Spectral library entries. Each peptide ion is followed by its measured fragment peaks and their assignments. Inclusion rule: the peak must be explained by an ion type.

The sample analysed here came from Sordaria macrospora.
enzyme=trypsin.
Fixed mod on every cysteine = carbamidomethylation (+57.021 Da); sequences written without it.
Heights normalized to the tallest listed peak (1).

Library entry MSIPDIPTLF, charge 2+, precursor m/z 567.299
  [86.097,1.00] immonium L/I
  [104.053,0.06] immonium M
  [120.081,0.46] immonium F
  [166.086,0.40] y1+
  [181.097,0.16] int PT-H2O
  [199.108,0.08] int PT
  [213.087,0.22] int PD
  [219.081,0.05] b2+
  [279.171,0.14] y2+
  [298.176,0.05] int SIP
  [314.151,0.08] b3-H2O+
  [326.170,0.31] int IPD
  [477.272,0.10] y4+
  [526.227,0.07] b5-H2O+
  [544.248,0.08] b5+
  [657.326,0.08] b6+
Probability: 0.99

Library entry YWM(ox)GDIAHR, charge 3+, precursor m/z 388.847
  [86.097,0.35] immonium L/I
  [110.071,0.10] immonium H
  [112.087,0.03] immonium R-NH3
  [136.076,1.00] immonium Y
  [156.592,0.03] y2++
  [158.092,0.01] y1-NH3+
  [159.092,0.25] immonium W
  [175.119,0.25] y1+
  [192.111,0.02] y3++
  [205.064,0.07] int M(ox)G
  [209.103,0.02] int AH
  [295.151,0.01] y2-NH3+
  [312.177,0.20] y2+
  [320.091,0.08] int M(ox)GD
  [322.155,0.16] a2+
  [334.120,0.02] int WM(ox)
  [334.676,0.02] y6++
  [350.149,0.06] b2+
  [366.188,0.01] y3-NH3+
  [376.195,0.10] y7-CH4SO++
  [383.215,0.42] y3+
  [408.194,0.04] y7++
  [492.718,0.03] y8-NH3++
  [496.300,0.27] y4+
  [497.187,0.02] b3+
  [506.169,0.01] int WM(ox)GD
  [611.322,0.07] y5+
  [668.347,0.27] y6+
  [669.233,0.03] b5+
  [718.315,0.01] b6-CH4SO+
  [751.382,0.07] y7-CH4SO+
Probability: 0.98